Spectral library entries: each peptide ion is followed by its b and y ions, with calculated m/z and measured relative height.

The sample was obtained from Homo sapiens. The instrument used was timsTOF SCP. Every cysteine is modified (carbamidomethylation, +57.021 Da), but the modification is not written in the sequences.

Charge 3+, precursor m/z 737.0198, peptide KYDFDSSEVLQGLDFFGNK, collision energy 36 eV
318.177 | 88 <y(3)>
407.193 | 87 <b(3)>
422.180 | 57 <b(7)^2+>
465.246 | 59 <y(4)>
513.256 | 100 <y(9)^2+>
536.235 | 86 <b(9)^2+>
612.314 | 57 <y(5)>
669.288 | 59 <b(5)>
727.341 | 76 <y(6)>
756.320 | 58 <b(6)>
840.425 | 58 <y(7)>
843.352 | 31 <b(7)>
897.446 | 73 <y(8)>
972.395 | 65 <b(8)>
1025.505 | 55 <y(9)>
1071.463 | 33 <b(9)>
1184.547 | 43 <b(10)>

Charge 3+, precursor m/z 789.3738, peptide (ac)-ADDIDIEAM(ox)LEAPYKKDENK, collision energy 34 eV
229.082 | 15 <b(2)>
344.109 | 100 <b(3)>
457.193 | 45 <b(4)>
572.220 | 22 <b(5)>
633.320 | 55 <y(5)>
667.851 | 45 <y(11)^2+>
685.304 | 23 <b(6)>
741.369 | 68 <y(12)^2+>
776.887 | 50 <y(13)^2+>
841.409 | 40 <y(14)^2+>
931.448 | 76 <b(16)^2+>
955.464 | 75 <y(16)^2+>
1012.006 | 24 <y(17)^2+>
1127.033 | 36 <y(19)^2+>

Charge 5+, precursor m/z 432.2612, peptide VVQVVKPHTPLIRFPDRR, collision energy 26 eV
327.203 | 60 <b(3)>
331.220 | 68 <y(2)>
480.280 | 100 <y(7)^2+>
543.300 | 60 <y(4)>
585.349 | 84 <y(9)^2+>
635.873 | 35 <y(10)^2+>
704.402 | 49 <y(11)^2+>
752.928 | 81 <y(12)^2+>
1270.738 | 7 <y(10)>

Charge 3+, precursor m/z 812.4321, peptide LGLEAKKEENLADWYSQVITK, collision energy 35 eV
361.245 | 53 <y(3)>
413.239 | 40 <b(4)>
435.258 | 65 <b(8)^2+>
484.277 | 41 <b(5)>
512.777 | 60 <y(8)^2+>
556.801 | 47 <b(10)^2+>
588.372 | 11 <y(5)>
612.372 | 37 <b(6)>
613.343 | 100 <b(11)^2+>
648.862 | 92 <b(12)^2+>
675.404 | 29 <y(6)>
706.375 | 61 <b(13)^2+>
740.466 | 23 <b(7)>
799.415 | 53 <b(14)^2+>
838.467 | 40 <y(7)>
880.946 | 48 <b(15)^2+>
912.462 | 37 <y(15)^2+>
998.552 | 23 <b(9)>
1024.546 | 26 <y(8)>
1076.550 | 53 <y(18)^2+>
1139.573 | 39 <y(9)>
1210.610 | 11 <y(10)>
1323.694 | 49 <y(11)>

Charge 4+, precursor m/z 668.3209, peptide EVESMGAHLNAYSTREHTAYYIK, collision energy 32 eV
229.118 | 46 <b(2)>
423.260 | 100 <y(3)>
445.193 | 72 <b(4)>
641.333 | 53 <y(10)^2+>
657.361 | 53 <y(5)>
684.849 | 96 <y(11)^2+>
745.833 | 40 <b(14)^2+>
858.921 | 90 <y(14)^2+>
888.404 | 74 <b(16)^2+>
1019.511 | 9 <y(17)^2+>
1048.021 | 31 <y(18)^2+>
1206.040 | 49 <b(21)^2+>

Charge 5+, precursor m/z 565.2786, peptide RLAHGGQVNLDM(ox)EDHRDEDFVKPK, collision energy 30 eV
341.230 | 62 <b(3)>
360.699 | 82 <b(7)^2+>
410.233 | 67 <b(8)^2+>
467.254 | 68 <b(9)^2+>
478.288 | 100 <b(4)>
523.796 | 65 <b(10)^2+>
535.310 | 43 <b(5)>
618.397 | 30 <y(5)>
654.828 | 90 <b(12)^2+>
720.390 | 39 <b(7)>
819.458 | 57 <b(8)>
831.383 | 97 <y(13)^2+>
933.501 | 8 <b(9)>
945.439 | 52 <y(15)^2+>